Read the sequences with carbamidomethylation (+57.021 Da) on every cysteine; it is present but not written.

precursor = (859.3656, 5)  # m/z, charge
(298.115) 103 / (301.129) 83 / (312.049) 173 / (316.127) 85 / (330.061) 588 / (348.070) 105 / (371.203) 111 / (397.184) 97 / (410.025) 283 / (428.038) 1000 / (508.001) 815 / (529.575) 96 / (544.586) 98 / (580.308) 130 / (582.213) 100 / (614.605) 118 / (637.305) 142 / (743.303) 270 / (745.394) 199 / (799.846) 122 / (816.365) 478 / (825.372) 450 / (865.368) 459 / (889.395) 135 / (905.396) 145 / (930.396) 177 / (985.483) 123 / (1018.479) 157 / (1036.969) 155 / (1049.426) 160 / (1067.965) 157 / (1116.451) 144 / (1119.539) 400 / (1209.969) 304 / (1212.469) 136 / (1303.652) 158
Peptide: ELTVHHIDHDHSNNPEDGSNWEMLCLYCHDHEHSK (strong, 90%)
PTMs: only the fixed ones
Elemental formula: C180H258N56O62S3
Theoretical neutral mass: 4291.7919 Da
Mass error: -0.1 ppm
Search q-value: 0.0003
Precursor neutral mass: 4291.792 Da
Peak identities:
(298.115) 103 internal SNN-H2O / (301.129) 83 ? / (312.049) 173 ? / (316.127) 85 internal SNN / (330.061) 588 ? / (348.070) 105 ? / (371.203) 111 y3 / (397.184) 97 ? / (410.025) 283 ? / (428.038) 1000 ? / (508.001) 815 ? / (529.575) 96 ? / (544.586) 98 ? / (580.308) 130 b5 / (582.213) 100 ? / (614.605) 118 ? / (637.305) 142 y5 / (743.303) 270 y11++ / (745.394) 199 ? / (799.846) 122 y12++ / (816.365) 478 b14-H2O++ / (825.372) 450 b14++ / (865.368) 459 y13++ / (889.395) 135 y7 / (905.396) 145 ? / (930.396) 177 ? / (985.483) 123 ? / (1018.479) 157 ? / (1036.969) 155 ? / (1049.426) 160 y8 / (1067.965) 157 b19++ / (1116.451) 144 ? / (1119.539) 400 ? / (1209.969) 304 ? / (1212.469) 136 y9 / (1303.652) 158 ?

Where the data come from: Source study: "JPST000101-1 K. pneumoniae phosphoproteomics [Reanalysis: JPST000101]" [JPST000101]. Sample: Klebsiella pneumoniae. Sample details: extract: phosphopeptide enrichment. Digestion protease: trypsin. Recorded on TripleTOF 5600.